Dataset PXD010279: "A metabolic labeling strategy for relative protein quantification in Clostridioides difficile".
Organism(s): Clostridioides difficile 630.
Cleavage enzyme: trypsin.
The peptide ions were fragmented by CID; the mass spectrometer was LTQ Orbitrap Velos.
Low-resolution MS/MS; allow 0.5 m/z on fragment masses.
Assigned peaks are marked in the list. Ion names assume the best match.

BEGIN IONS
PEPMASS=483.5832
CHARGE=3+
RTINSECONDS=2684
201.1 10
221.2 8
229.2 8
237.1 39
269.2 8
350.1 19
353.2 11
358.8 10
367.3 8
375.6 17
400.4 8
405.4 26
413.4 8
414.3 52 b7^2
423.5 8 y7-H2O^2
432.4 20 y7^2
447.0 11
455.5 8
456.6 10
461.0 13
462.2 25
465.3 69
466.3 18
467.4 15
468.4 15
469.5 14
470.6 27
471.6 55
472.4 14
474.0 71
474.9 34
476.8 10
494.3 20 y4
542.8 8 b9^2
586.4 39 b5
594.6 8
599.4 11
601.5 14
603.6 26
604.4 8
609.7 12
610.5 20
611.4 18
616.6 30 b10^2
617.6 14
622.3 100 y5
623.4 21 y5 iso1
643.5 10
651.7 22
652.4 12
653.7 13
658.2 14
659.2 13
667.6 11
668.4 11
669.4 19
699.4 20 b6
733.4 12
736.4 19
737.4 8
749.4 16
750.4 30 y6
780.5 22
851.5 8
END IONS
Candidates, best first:
1. NKDIDLQQEFAK [confident]
Monoisotopic mass: 1447.7307 Da
Share of listed intensity explained: 27%
Measured neutral mass: 1447.728 Da